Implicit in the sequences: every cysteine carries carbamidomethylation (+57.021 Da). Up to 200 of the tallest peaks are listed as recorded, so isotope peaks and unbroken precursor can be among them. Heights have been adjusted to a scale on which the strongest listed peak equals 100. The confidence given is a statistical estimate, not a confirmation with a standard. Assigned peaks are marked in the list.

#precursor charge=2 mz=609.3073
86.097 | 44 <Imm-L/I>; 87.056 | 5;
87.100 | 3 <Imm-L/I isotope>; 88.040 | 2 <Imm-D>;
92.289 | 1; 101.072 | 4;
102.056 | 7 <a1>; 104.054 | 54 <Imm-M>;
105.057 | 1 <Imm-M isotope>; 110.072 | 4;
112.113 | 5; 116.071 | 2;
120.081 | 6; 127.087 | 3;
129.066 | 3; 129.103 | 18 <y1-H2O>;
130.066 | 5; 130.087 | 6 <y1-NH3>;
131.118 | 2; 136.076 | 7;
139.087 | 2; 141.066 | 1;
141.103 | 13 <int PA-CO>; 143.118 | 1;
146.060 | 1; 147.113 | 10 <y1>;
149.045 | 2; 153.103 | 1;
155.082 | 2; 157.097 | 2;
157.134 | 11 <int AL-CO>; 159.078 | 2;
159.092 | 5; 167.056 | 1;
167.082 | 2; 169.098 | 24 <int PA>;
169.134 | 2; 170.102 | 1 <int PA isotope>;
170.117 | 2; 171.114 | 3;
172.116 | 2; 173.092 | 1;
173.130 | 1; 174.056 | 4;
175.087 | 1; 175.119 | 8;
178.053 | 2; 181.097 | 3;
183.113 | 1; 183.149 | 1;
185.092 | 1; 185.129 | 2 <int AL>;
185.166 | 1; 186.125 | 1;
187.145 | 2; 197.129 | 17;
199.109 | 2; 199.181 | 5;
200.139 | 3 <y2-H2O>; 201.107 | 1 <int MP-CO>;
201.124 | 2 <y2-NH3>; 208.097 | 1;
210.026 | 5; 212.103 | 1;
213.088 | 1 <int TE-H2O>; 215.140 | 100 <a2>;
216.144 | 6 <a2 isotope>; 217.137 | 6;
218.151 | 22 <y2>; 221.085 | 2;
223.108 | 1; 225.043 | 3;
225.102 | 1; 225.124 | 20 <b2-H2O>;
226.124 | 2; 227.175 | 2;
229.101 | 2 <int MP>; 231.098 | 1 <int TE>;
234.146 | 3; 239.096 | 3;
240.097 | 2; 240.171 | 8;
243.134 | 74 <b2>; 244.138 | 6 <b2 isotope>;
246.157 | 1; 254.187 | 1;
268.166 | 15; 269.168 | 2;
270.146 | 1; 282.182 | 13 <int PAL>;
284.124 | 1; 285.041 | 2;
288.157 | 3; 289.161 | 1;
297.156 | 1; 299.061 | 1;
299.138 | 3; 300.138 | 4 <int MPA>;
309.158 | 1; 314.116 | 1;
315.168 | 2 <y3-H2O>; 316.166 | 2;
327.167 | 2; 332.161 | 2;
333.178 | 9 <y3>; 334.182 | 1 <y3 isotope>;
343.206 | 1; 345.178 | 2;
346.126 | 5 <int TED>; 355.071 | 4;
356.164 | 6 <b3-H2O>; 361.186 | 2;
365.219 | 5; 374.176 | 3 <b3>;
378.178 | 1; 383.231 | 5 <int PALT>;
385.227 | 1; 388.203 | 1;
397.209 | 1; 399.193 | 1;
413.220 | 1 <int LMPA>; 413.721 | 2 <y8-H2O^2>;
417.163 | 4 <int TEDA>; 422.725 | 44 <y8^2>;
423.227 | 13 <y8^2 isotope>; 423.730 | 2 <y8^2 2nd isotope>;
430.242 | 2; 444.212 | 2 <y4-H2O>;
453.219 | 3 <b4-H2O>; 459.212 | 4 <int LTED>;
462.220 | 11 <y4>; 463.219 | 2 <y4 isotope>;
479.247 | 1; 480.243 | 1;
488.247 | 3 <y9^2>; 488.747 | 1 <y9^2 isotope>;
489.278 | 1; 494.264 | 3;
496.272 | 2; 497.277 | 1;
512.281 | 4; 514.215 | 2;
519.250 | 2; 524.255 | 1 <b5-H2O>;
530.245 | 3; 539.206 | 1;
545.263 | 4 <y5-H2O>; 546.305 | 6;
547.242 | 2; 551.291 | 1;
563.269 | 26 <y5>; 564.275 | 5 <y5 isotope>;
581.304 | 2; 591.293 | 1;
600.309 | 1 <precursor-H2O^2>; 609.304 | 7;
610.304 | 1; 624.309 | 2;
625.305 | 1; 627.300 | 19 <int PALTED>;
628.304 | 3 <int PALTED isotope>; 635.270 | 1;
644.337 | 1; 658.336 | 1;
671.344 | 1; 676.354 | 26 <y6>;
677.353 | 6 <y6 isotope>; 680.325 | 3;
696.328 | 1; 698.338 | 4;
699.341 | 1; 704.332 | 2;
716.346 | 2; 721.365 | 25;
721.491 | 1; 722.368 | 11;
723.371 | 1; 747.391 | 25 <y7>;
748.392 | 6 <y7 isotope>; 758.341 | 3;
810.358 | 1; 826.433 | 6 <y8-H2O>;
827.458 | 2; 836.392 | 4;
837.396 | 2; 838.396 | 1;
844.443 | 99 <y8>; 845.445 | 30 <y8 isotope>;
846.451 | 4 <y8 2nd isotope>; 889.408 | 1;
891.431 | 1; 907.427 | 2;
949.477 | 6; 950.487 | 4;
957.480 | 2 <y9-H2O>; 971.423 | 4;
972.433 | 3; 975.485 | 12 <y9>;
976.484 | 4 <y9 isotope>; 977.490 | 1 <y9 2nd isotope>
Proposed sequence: ELMPALTEDAK (99%)
Modified residues: none; Calculated monoisotopic mass: 1216.6009 Da; Share of listed intensity explained: 70%; Backbone bonds with an ion: 9 of 10; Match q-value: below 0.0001; Observed mass: 1216.600 Da; Residues whose order the peaks leave open: E1-L2

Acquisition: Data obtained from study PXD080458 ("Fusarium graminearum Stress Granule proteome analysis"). Source organism: Fusarium graminearum. Conditions of this sample: extract: stress granule-enriched fraction. The protease used was trypsin. MS/MS acquired on Q Exactive.